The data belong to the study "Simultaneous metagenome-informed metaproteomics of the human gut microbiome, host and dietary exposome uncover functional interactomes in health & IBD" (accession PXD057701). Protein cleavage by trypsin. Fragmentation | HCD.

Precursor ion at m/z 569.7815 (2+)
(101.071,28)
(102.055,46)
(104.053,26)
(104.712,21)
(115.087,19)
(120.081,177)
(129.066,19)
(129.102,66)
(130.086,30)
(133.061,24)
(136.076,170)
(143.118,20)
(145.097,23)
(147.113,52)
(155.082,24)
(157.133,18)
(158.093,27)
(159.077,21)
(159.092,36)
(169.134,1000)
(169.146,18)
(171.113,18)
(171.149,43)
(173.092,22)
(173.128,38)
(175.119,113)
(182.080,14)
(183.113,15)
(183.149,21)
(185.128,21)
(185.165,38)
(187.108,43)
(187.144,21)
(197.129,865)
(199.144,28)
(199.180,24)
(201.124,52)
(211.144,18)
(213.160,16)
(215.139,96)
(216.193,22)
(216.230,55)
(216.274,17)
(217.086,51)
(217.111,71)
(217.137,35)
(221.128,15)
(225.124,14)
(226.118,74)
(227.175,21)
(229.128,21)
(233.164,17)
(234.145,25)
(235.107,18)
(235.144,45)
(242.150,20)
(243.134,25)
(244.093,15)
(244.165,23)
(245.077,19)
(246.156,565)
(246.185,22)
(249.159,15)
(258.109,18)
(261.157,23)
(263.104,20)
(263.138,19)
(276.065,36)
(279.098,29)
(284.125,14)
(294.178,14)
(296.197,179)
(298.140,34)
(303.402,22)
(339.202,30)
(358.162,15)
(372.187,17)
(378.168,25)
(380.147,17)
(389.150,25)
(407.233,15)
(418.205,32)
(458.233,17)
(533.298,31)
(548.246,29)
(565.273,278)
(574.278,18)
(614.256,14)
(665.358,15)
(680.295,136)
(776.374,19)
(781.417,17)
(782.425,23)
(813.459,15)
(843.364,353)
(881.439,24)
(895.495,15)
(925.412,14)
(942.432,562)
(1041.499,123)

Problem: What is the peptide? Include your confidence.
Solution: PVVYDFGDAR (0.99)

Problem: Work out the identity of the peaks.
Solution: 169.134 [a2], 197.129 [b2], 246.156 [y2], 942.432 [y8], 843.364 [y7], 565.273 [y5], 296.197 [b3], 120.081 [immonium F], 136.076 [immonium Y], 680.295 [y6], 1041.499 [y9], 175.119 [y1], 235.144 [internal VY-CO], 171.149 [internal VV-CO], 418.205 [y4], 548.246 [y5-NH3], 279.098 [internal YD], 199.144 [internal VV], 158.093 [y1-NH3], 378.168 [internal VYD], 229.128 [y2-NH3], 263.104 [internal DF], 263.138 [internal VY], 235.107 [internal DF-CO], 244.093 [internal GDA], 925.412 [y8-NH3]

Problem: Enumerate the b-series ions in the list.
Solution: b2 and b3.